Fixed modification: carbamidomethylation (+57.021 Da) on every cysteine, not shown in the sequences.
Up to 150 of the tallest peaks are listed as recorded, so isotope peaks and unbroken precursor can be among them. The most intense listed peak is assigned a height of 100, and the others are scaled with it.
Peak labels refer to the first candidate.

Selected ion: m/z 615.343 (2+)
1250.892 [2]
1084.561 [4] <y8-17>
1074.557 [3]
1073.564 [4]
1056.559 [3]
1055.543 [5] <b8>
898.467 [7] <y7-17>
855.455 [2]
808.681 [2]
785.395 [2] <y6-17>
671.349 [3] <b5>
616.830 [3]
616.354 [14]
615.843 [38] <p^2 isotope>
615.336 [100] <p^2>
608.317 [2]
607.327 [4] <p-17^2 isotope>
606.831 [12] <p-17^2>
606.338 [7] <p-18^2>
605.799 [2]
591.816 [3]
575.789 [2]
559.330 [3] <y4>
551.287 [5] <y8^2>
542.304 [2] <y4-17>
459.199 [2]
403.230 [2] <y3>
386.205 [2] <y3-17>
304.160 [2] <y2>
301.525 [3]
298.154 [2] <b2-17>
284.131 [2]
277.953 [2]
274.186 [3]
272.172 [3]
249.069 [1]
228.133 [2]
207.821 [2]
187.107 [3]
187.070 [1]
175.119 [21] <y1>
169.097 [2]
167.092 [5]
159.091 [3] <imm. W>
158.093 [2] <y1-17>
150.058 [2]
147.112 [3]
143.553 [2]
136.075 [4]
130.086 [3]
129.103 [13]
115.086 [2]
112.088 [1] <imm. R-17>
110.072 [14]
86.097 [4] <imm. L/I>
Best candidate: KWLQDRVER (99%)
Modifications: none; Calculated monoisotopic mass: 1228.6677 Da; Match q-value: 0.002; Protein: Multifunctional oxoglutarate decarboxylase/oxoglutarate dehydrogenase thiamine pyrophosphate-binding subunit/dihydrolipoyllysine-residue succinyltransferase subunit (OGH68_24680, A0ABY6IBF5); Species: Streptomyces peucetius; Residues the ladder does not order: W2-D5

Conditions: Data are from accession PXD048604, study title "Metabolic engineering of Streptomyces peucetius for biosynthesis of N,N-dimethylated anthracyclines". This one is from Streptomyces peucetius subsp. caesius. Protease: trypsin. Mass spectrometer: Q Exactive HF. Fragmentation method: HCD.